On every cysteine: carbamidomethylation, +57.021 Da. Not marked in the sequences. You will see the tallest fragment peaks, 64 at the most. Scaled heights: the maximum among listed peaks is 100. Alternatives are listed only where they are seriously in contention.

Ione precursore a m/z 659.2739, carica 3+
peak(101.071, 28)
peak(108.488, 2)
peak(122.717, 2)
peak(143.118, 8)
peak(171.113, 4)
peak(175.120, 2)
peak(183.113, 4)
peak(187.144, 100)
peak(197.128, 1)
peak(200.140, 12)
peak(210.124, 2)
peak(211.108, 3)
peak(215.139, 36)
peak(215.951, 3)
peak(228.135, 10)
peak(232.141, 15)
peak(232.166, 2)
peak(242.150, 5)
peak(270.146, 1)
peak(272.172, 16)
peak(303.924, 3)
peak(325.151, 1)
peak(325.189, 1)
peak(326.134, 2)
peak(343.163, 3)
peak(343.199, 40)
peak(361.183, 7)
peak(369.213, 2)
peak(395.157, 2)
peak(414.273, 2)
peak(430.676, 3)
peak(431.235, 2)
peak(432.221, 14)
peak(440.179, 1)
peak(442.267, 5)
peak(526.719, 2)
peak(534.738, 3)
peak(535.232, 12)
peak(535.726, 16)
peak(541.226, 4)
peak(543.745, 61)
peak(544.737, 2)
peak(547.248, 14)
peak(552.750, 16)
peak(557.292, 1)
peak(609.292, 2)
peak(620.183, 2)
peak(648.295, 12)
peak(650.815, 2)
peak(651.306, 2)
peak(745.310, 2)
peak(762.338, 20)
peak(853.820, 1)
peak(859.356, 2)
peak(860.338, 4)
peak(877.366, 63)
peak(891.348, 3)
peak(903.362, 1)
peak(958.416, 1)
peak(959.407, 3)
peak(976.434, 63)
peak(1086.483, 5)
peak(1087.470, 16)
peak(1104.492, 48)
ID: GIVTDGHSGCTPCSCDPR
How sure: 90%
Modifications: only the fixed ones
Formula: C76H122N26O30S3
Calculated monoisotopic mass: 1974.7982 Da
Species: Mus musculus
Order not shown by the fragments: G1-I2, T4-T11, P12-D16
Fragment ions:
143.118: a2
171.113: b2
175.120: y1
272.172: y2
853.820: y15 2+
891.348: y7
903.362: y16 2+
Likely also present: TIQVDNTDAEGR (2+, m/z 659.81): b2 215.139, y2 232.141, b3 343.199, y3 361.183, y4 432.221, b4 442.267, y5 547.248, b5 557.292, y6 648.295, y7 762.338, y8 877.366, y9 976.434, y10 1104.492

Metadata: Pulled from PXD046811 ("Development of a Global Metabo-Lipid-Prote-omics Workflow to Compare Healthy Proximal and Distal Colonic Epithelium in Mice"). The sample was taken from Mus musculus. The sample: genotype: wild type; health: healthy. Digestion: trypsin. Tandem mass spectra were obtained on Q Exactive HF-X by means of HCD fragmentation.